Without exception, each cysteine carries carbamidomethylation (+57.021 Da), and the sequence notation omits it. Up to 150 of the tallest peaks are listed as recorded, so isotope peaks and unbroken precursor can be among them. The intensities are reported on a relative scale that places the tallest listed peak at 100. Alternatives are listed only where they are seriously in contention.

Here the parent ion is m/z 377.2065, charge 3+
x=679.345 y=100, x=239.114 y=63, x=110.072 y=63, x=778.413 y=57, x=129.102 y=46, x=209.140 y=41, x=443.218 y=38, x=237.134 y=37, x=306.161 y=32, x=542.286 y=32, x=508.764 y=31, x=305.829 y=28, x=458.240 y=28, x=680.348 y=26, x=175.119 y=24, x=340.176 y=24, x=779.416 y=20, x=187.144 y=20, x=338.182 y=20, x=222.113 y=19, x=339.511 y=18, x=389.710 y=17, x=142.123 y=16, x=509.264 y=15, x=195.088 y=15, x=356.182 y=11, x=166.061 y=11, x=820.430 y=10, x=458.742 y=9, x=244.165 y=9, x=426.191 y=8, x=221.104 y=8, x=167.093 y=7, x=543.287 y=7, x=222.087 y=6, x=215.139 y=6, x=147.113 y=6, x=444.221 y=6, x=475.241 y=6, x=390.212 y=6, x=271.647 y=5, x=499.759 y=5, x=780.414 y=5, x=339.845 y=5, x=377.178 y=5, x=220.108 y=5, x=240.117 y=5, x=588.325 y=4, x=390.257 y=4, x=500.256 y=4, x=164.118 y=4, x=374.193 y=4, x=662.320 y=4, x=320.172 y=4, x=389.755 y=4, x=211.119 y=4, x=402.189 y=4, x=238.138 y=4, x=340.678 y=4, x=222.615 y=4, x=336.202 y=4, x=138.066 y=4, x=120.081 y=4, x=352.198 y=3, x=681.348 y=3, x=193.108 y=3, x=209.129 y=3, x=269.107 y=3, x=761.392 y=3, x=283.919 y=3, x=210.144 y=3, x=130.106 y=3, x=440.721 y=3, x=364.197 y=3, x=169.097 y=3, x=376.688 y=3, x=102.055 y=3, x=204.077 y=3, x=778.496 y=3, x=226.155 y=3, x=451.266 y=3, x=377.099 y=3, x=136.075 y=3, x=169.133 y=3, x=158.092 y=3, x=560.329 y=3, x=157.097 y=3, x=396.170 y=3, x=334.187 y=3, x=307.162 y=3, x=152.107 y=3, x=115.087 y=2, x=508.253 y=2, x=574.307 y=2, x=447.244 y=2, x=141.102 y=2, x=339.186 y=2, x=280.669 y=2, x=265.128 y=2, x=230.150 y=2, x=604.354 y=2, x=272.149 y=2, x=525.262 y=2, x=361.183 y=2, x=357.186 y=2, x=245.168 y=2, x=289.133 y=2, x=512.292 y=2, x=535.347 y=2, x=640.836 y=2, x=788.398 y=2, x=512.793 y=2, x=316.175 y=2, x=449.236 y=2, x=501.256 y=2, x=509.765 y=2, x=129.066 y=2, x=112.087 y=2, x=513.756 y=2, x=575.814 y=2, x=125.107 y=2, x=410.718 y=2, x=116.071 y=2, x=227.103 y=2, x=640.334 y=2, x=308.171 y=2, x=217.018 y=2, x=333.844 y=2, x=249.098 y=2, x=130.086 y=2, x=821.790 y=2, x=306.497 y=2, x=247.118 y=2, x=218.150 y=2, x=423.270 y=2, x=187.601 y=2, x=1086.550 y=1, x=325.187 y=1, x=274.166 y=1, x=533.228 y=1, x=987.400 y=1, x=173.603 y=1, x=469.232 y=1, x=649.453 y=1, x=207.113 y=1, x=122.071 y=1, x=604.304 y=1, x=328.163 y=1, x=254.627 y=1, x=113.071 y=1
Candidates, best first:
#1 ITHVHVHMR (prob. 99%)
Modified residues: none | Calculated mass: 1128.5975 Da | Mass error: +0.2 ppm | Share of listed intensity explained: 75% | Backbone bonds with an ion: 8 of 8 | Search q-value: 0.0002 | Species: Homo sapiens
Peak labels: 679.35 is y5 | 239.11 is internal TH | 110.07 is imm. H | 778.41 is y6 | 209.14 is internal HV-CO | 443.22 is y3 | 237.13 is internal HV | 306.16 is y2 | 542.29 is y4 | 508.76 is y8(2+) | 305.83 is y7(3+) | 458.24 is y7(2+) | 680.35 is y5 13C | 175.12 is y1 | 340.18 is y5(2+) | 779.42 is y6 13C | 187.14 is a2 | 338.18 is internal THV | 222.11 is y3(2+) | 339.51 is y8(3+) | 389.71 is y6(2+) | 509.26 is y8(2+) 13C | 458.74 is y7(2+) 13C | 426.19 is y3-NH3 | 221.10 is internal TH-H2O | 543.29 is y4 13C | 215.14 is b2 | 444.22 is y3 13C | 475.24 is internal THVH | 390.21 is y6(2+) 13C | 271.65 is y4(2+) | 499.76 is y8-H2O(2+) | 780.41 is y6 13C2 | 339.85 is y8(3+) 13C | 240.12 is internal TH 13C | 588.33 is b5 | 500.26 is y8-H2O(2+) 13C | 374.19 is internal HVH | 662.32 is y5-NH3 | 320.17 is internal THV-H2O | 211.12 is internal TH-CO | 238.14 is internal HV 13C | 340.68 is y5(2+) 13C | 222.62 is y3(2+) 13C | 336.20 is internal VHV | 352.20 is b3 | 681.35 is y5 13C2 | 269.11 is internal HM | 761.39 is y6-NH3 | 210.14 is internal HV-CO 13C | 451.27 is b4 | 158.09 is y1-NH3 | 560.33 is a5 | 334.19 is b3-H2O | 307.16 is y2 13C | 339.19 is internal THV 13C | 272.15 is y4(2+) 13C | 525.26 is y4-NH3 | 289.13 is y2-NH3 | 509.77 is y8(2+) 13C2 | 112.09 is imm. R-NH3 | 423.27 is a4

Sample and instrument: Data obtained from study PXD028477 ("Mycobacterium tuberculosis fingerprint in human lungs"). Organisms in this study: Homo sapiens and Mycobacterium tuberculosis H37Rv. The digestion used trypsin. Spectra from Q Exactive HF-X.